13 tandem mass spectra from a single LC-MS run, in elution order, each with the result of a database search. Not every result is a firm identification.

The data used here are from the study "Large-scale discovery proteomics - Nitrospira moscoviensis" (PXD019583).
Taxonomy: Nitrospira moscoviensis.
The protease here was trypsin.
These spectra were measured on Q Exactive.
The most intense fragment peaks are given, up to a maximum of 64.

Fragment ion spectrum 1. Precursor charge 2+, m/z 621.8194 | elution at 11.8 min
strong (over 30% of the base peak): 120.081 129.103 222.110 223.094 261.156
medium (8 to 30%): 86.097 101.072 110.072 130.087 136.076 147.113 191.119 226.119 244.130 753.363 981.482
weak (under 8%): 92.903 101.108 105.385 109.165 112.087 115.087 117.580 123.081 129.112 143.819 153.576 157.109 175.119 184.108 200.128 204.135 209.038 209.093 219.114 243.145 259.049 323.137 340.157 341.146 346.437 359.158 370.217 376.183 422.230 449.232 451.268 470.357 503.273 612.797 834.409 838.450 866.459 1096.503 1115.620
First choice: FAQRYSIDNK with an M+1 precursor
Confidence in the match: secure
Runners-up: none found
Elemental formula: C55H84N16O17
Order taken from the database: F1-A2, Q3-R4, Y5-S6
Ion assignments: immonium L/I (86.097), immonium Q (101.072), immonium K (101.108), immonium R-NH3 (112.087), immonium F (120.081), y1-H2O (129.103), y1-NH3 (130.087), immonium Y (136.076), y1 (147.113), a2 (191.119), b2 (219.114), y2-H2O (243.145), y2-NH3 (244.130), y2 (261.156), y3-NH3 (359.158), y3 (376.183), b4 (503.273), b6 (753.363), b7 (866.459), b8 (981.482)

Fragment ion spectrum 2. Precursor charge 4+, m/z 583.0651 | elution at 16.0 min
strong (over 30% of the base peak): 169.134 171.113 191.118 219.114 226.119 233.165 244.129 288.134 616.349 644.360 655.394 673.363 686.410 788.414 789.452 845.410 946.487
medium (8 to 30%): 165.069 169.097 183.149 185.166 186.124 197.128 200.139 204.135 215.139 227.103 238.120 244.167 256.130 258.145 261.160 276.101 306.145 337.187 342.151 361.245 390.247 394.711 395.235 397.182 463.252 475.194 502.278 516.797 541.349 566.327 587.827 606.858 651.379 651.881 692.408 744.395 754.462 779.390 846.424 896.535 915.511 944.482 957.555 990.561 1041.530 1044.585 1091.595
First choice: KDPPLRPLDPASPVGDGPESRK with an M+1 precursor
Confidence in the match: probable
Runners-up: none found
Elemental formula: C101H166N30O33
Order taken from the database: K1-D2, P3-D9, P10-S12, G15-D16, P18-E19, S20-K22
Ion assignments: b2-H2O (226.119), b2-NH3 (227.103), int. PAS-H2O (238.120), b2 (244.129), int. PAS (256.130), y6 2+ (337.187), y3 (390.247), b9 2+ (516.797), y5 (616.349), b12 2+ (644.360), y6 (673.363), int. PLRPLD (692.408), y8 (845.410), y9 (944.482), y10 (1041.530)

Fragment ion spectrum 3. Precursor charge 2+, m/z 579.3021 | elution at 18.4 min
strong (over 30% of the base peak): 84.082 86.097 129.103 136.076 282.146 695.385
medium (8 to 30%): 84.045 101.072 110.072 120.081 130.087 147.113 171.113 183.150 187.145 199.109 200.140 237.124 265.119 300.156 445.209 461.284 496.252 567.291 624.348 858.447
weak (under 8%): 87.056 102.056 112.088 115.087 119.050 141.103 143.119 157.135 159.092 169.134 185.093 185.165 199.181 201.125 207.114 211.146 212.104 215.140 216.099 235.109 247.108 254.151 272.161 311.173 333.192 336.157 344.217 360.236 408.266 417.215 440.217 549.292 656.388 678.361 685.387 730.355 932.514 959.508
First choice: (+27.99)-GLTYAYTGRK
Confidence in the match: probable
Runners-up: none found
Elemental formula: C52H80N14O16
Order taken from the database: G1-L2, G8-R9
Ion assignments: immonium K-NH3 (84.082), immonium L/I (86.097), immonium R-NH3 (112.088), y1-H2O (129.103), y1-NH3 (130.087), immonium Y (136.076), y1 (147.113), a2 (171.113), int. LT-CO (187.145), b2 (199.109), int. YA-CO (207.114), int. LT (215.140), int. YA (235.109), int. TY-CO (237.124), int. TY-H2O (247.108), int. TY (265.119), a3 (272.161), b3-H2O (282.146), b3 (300.156), int. TYA (336.157), y3 (360.236), b4-H2O (445.209), y4 (461.284), y5 (624.348), y6-NH3 (678.361), y6 (695.385), y7 (858.447), y8 (959.508)

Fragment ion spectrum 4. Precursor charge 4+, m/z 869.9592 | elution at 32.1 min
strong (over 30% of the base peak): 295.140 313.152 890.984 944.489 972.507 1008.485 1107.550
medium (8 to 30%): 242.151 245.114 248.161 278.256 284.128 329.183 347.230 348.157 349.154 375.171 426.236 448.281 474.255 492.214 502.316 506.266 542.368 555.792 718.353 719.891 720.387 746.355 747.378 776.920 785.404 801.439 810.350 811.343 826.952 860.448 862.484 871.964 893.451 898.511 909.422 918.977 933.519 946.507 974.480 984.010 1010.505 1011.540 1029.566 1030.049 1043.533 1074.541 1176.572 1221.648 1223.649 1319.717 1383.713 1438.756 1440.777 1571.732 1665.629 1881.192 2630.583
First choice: VVYDRM(+15.99)LDVPSQLYGATLGSSYQRQALTLSK with an M+1 precursor
Confidence in the match: probable
Runners-up: none found
Elemental formula: C153H247N41O49S
Order taken from the database: V1-L7, P10-L13, T17-L18, G19-L27, L29-K31
Ion assignments: int. PSQ-H2O (295.140), int. PSQ (313.152), int. SQL (329.183), y3 (347.230), int. PSQL (426.236), y4 (448.281), y13 2+ (719.891), y13 2+ 13C (720.387), y15 2+ (826.952), y16 2+ (862.484), y17 2+ (890.984), b7 (893.451), b8-CH4SO (944.489), y18 2+ (972.507), b8 (1008.485), b18-H2O 2+ (1010.505), b9 (1107.550), y13 (1438.756)

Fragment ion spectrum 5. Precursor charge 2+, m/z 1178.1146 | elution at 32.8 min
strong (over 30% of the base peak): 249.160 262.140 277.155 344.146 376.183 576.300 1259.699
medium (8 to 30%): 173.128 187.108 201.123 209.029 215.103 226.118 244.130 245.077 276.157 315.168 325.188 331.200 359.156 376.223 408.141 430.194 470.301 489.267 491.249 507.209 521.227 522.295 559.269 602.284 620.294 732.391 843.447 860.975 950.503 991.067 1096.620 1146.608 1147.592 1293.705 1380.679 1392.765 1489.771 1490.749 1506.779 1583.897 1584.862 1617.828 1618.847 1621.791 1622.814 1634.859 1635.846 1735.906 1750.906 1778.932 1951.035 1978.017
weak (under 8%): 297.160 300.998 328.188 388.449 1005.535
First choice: YLVDEVQDVYRLQGVSINDK with an M+2 precursor
Confidence in the match: probable
Runners-up: none found
Elemental formula: C104H165N27O35
Order taken from the database: Y1-L2, D8-R11, L12-Q13, G14-V15, D19-K20
Ion assignments: int. SI-CO (173.128), int. VS (187.108), int. SI (201.123), int. VD (215.103), y2-H2O (244.130), int. DE (245.077), a2 (249.160), y2 (262.140), b2 (277.155), int. SIN (315.168), int. LVD (328.188), int. VDE (344.146), y3-NH3 (359.156), y3 (376.183), b3 (376.223), int. SIND (430.194), y4 (489.267), b4 (491.249), y5-NH3 (559.269), y5 (576.300), b5-H2O (602.284), b5 (620.294), y7 (732.391), b11 (1380.679), y13-NH3 (1489.771), y13 (1506.779), y14-NH3 (1617.828), y14 (1634.859), b17 (1978.017)

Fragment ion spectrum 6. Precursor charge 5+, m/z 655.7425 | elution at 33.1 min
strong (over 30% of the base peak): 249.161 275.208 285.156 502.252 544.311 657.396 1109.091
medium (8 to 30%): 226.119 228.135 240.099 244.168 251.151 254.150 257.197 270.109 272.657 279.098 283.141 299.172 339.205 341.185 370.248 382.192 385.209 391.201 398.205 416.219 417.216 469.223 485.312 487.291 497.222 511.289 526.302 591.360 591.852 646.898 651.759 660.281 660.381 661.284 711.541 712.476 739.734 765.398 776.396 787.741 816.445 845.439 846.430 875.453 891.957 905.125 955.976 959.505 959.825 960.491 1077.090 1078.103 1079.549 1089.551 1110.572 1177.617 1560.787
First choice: VANLYDMIHPNALDNM(+15.99)TVRSVFVIGPDKK with an M+1 precursor
Confidence in the match: probable
Runners-up: none found
Elemental formula: C145H233N39O43S2
Order taken from the database: V1-N3, L4-Y5, D6-I8, P10-V23, P26-D27
Ion assignments: y2-H2O (257.197), int. GPD (270.109), y5 2+ (272.657), y2 (275.208), int. PNA (283.141), b3 (285.156), int. ANL (299.172), int. PDK (341.185), int. MIH (382.192), int. NLY (391.201), int. GPDK (398.205), y4 (487.291), int. DMIH (497.222), y5-H2O (526.302), y5 (544.311), y6 (657.396), y20 3+ (739.734), y15-NH3 2+ (845.439), y24 3+ (905.125), y17-NH3 2+ (959.505), y20-CH4SO 2+ (1077.090), y20 2+ (1109.091), y21 2+ (1177.617)

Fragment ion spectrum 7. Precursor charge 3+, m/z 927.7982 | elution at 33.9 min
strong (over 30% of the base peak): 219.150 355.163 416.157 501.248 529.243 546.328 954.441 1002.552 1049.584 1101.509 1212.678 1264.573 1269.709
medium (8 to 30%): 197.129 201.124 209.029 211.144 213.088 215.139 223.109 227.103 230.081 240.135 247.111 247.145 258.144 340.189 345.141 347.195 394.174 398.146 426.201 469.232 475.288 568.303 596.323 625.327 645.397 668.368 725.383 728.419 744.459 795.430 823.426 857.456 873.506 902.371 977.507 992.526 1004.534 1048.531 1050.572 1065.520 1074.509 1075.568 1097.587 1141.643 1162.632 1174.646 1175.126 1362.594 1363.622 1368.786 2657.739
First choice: YDHLPEQAFYM(+15.99)VGPIEEVVAKAEK with an M+2 precursor
Confidence in the match: secure
Runners-up: none found
Elemental formula: C127H191N29O39S
Order taken from the database: Y1-H3, P5-A8, P14-I15, A22-K24
Ion assignments: int. LP (211.144), int. PE (227.103), int. M(+15.99)V (247.111), y2-H2O (258.144), int. LPE (340.189), y3 (347.195), int. PEQ (355.163), b3-H2O (398.146), b3 (416.157), int. PEQA (426.201), int. PIEE (469.232), y4 (475.288), a4 (501.248), b4 (529.243), y5 (546.328), int. PIEEV (568.303), y6 (645.397), y7 (744.459), y8 (873.506), b8 (954.441), y9 (1002.552), b9 (1101.509), y11 (1212.678), b10 (1264.573), y12 (1269.709), y13 (1368.786)

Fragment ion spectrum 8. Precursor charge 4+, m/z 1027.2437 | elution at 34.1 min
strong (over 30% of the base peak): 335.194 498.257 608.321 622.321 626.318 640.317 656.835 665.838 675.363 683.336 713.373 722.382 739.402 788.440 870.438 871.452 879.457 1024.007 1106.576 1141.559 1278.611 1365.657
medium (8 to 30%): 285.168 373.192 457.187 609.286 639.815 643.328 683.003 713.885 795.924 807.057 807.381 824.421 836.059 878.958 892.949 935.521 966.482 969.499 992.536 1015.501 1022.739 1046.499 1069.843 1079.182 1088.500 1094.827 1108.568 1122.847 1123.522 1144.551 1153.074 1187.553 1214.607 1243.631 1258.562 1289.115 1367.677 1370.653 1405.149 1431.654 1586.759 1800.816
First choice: AGRQYVIFGNHSLFGHFDWANTGYSHDGVMLQYSTK with an M+2 precursor
Confidence in the match: favoured
Runners-up: AGRQYVIFGNHSLFGHFDWAN(+0.98)TGYSHDGVMLQYSTK with an M+1 precursor, outside chance
The extra dalton could be deamidation or an isotope peak.
Ion assignments, taking the likeliest candidate: b3 (285.168), y3 (335.194), int. MLQ (373.192), int. GHFD (457.187), y4 (498.257), y5-NH3 (609.286), b11 2+ (622.321), y5 (626.318), y11 2+ (639.815), y11 2+ 13C (640.317), b12-H2O 2+ (656.835), b12 2+ (665.838), b6 (675.363), b18 3+ (683.003), y12 2+ (683.336), b13-H2O 2+ (713.373), b13 2+ (722.382), y6 (739.402), b7 (788.440), b14 2+ (795.924), b15 2+ (824.421), y7 (870.438), b16 2+ (892.949), b8 (935.521), b17 2+ (966.482), y8 (969.499), b9 (992.536), b18-NH3 2+ (1015.501), b18 2+ (1024.007), b10 (1106.576), y10 (1141.559), b11 (1243.631), y11 (1278.611), y12 (1365.657), b25-NH3 2+ (1405.149), y16 (1800.816)

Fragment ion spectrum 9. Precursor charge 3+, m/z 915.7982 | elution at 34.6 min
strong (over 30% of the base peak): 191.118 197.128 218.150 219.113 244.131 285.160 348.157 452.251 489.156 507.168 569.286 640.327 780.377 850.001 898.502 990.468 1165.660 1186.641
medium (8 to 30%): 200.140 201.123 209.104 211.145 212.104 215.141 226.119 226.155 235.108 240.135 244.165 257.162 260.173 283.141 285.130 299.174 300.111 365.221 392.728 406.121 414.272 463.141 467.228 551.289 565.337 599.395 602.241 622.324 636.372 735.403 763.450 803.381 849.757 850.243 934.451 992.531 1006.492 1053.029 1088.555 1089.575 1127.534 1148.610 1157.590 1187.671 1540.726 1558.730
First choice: ANVFHAYYGRMFTPPNLEAISFAK with an M+1 precursor
Confidence in the match: secure
Runners-up: none found
Elemental formula: C129H186N32O33S
Order taken from the database: A1-V3, F4-H5, Y8-T13, N16-L17, A23-K24
Ion assignments: y2-H2O (200.140), y2-NH3 (201.123), y2 (218.150), a3 (257.162), b3 (285.160), y3 (365.221), y4 (452.251), y5 (565.337), b5 (569.286), int. PPNLEA (622.324), y6 (636.372), b6 (640.327), b7 (803.381), b17 2+ (990.468), y9 (992.531), y18 2+ (1053.029), y19 2+ (1088.555), y10 (1089.575), y11 (1186.641), b13-H2O (1540.726), b13 (1558.730)

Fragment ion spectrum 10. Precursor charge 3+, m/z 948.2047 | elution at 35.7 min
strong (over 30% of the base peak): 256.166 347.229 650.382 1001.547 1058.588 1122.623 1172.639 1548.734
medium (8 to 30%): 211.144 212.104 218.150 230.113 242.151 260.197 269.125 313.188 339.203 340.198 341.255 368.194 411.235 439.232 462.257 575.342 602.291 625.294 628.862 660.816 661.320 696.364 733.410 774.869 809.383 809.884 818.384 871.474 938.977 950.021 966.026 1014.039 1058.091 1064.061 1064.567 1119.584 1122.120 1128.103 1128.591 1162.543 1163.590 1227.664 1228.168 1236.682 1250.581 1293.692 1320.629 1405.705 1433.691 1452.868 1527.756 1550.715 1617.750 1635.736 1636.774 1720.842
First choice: LAALQTQLAYLVNQNRALGRELADAK with an M+2 precursor
Confidence in the match: probable
Runners-up: none found
Elemental formula: C124H210N38O38
Order taken from the database: L1-A3, Y10-D24, A25-K26
Ion assignments: y2 (218.150), int. ALG (242.151), b3 (256.166), int. ALQ (313.188), y17 2+ (966.026), y18 2+ (1001.547), y19 2+ (1058.091), y19 2+ 13C (1058.588), y20 2+ (1122.120), y20 2+ 13C (1122.623), y21 2+ (1172.639), y22-H2O 2+ (1227.664), y22-NH3 2+ (1228.168), y22 2+ (1236.682)

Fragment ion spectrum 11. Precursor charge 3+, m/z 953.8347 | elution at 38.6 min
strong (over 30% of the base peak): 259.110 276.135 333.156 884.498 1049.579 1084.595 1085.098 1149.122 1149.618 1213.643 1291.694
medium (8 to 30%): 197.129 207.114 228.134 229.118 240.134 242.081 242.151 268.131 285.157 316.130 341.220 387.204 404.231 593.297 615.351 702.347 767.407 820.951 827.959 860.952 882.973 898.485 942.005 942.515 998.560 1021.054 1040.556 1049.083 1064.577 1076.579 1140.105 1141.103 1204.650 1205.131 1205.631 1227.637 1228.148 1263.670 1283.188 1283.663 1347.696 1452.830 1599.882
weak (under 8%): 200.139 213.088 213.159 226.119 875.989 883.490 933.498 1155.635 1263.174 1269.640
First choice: FQGVEEATLDLYTAVRNAYLQTRAK with an M+2 precursor
Confidence in the match: probable
Runners-up: none found
Elemental formula: C127H201N35O40
Order taken from the database: F1-Q2, Y12-R16, N17-K25
Ion assignments: y2-H2O (200.139), int. VE (229.118), int. LQ (242.151), b2-NH3 (259.110), b2 (276.135), int. QGV (285.157), b3-NH3 (316.130), b3 (333.156), y14 2+ (827.959), y15-NH3 2+ (875.989), y15 2+ (884.498), y16 2+ (942.005), y16 2+ 13C (942.515), y17 2+ (998.560), y18-NH3 2+ (1040.556), y18 2+ (1049.083), y18 2+ 13C (1049.579), y9 (1064.577), y19 2+ (1084.595), y19 2+ 13C (1085.098), y20-H2O 2+ (1140.105), y20 2+ (1149.122), y20 2+ 13C (1149.618), y21-H2O 2+ (1204.650), y21-NH3 2+ (1205.131), y21-NH3 2+ 13C (1205.631), y21 2+ (1213.643), y22 2+ (1263.174), y22 2+ 13C (1263.670), y23-NH3 2+ (1283.188), y23 2+ (1291.694), b24-NH3 2+ (1347.696)

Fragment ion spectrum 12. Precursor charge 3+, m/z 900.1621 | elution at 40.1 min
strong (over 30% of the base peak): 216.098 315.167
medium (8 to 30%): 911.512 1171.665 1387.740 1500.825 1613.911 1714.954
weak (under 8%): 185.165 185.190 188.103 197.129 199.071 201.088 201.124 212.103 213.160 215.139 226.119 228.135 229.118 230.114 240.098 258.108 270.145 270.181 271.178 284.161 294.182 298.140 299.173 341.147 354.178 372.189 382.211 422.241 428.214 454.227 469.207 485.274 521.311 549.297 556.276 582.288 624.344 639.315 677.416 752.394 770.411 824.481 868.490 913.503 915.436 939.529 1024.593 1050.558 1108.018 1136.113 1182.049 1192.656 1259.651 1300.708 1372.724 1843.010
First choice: SQVIGLGAEQTILSEFLSFRVGAFK with an M+1 precursor
Confidence in the match: secure
Runners-up: none found
Elemental formula: C124H197N31O36
Order taken from the database: S1-Q2, I4-G5, G7-E9, G22-A23, F24-K25
Ion assignments: int. VI-CO (185.165), a2 (188.103), int. TI-H2O (197.129), b2-NH3 (199.071), int. AE (201.088), int. LS (201.124), int. QT-H2O (212.103), int. VI (213.160), int. TI (215.139), b2 (216.098), int. QV (228.135), int. QT (230.114), int. EQ-H2O (240.098), int. EQ (258.108), int. VIG (270.181), y2 (294.182), b3-NH3 (298.140), int. GLGA (299.173), b3 (315.167), y4 (422.241), b5 (485.274), y5 (521.311), y6 (677.416), y7 (824.481), y8 (911.512), y16-NH3 2+ (913.503), y9 (1024.593), y19 2+ (1050.558), y10 (1171.665), y11 (1300.708), y12 (1387.740), y13 (1500.825), y14 (1613.911), y15 (1714.954), y16 (1843.010)

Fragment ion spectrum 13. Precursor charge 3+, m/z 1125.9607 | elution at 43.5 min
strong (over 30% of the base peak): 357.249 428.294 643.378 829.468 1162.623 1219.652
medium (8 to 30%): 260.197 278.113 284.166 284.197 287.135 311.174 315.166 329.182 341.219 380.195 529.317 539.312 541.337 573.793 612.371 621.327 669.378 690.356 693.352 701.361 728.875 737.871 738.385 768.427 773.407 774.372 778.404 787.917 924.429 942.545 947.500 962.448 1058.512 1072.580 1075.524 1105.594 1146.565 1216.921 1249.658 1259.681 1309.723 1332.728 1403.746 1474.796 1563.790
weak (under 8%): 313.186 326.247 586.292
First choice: STNDKDLSTLALSGAVILVAALGGYLWSQAPLK with an M+3 precursor
Confidence in the match: secure
Runners-up: none found
Elemental formula: C153H250N38O47
Order taken from the database: S1-L7, S8-T9, L12-A15, V16-V19, S28-Q29, L32-K33
Ion assignments: y2 (260.197), int. GGY (278.113), int. AVI (284.197), int. SQA (287.135), y6-H2O 2+ (313.186), int. SGAV (315.166), int. ALSG (329.182), int. GAVI (341.219), y3 (357.249), y4 (428.294), y5-NH3 (539.312), b11 2+ (573.793), b12-H2O 2+ (621.327), y6 (643.378), b14-H2O 2+ (693.352), b15-H2O 2+ (728.875), b15 2+ (737.871), b7 (774.372), b16-H2O 2+ (778.404), y7 (829.468), y8 (942.545), b9 (962.448), b10-NH3 (1058.512), b10 (1075.524), y9 (1105.594), b11 (1146.565), y10 (1162.623), y11 (1219.652), y12 (1332.728), y13 (1403.746), y14 (1474.796)